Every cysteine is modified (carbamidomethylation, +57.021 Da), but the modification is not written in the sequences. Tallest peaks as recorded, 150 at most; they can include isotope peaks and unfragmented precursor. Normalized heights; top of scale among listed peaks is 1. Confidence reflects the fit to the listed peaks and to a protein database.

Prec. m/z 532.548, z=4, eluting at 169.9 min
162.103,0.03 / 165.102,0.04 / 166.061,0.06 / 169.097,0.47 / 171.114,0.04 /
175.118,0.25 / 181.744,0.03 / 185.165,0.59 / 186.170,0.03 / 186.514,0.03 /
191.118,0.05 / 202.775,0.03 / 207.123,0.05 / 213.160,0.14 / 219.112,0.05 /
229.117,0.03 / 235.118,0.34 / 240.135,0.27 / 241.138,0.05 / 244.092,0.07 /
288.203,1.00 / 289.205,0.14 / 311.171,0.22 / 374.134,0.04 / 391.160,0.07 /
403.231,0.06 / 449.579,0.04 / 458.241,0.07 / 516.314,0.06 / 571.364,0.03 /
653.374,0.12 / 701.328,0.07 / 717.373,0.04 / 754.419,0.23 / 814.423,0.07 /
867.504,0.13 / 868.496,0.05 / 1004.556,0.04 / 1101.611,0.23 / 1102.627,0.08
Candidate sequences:
#1 VLPAAAFQDLPHLTHLDLR 0.99
Monoisotopic mass: 2126.1637 Da; Intensity explained: 87%; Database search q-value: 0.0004; Source protein: Chondroadherin-like protein (Chadl, E9Q7T7); Species: Mus musculus; Observed mass: 2126.163 Da
Ions assigned: 169.097 int PA, 175.118 y1, 185.165 a2, 186.170 a2 M+1, 191.118 int AF-CO, 207.123 int PH-CO, 213.160 b2, 219.112 int AF, 229.117 int DL, 235.118 int PH, 240.135 int PAA, 241.138 int PAA M+1, 244.092 int QD, 288.203 y2, 289.205 y2 M+1, 311.171 int PAAA, 391.160 int FQD, 403.231 y3, 458.241 int PAAAF, 516.314 y4, 653.374 y5, 754.419 y6, 867.504 y7, 1004.556 y8, 1101.611 y9

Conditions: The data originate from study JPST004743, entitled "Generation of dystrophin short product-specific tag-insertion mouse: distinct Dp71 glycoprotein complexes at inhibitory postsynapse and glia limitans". Source species: Mus musculus. The protein sample was treated with trypsin for digestion. The fragmentation method was HCD, and the measurements were made on Q Exactive.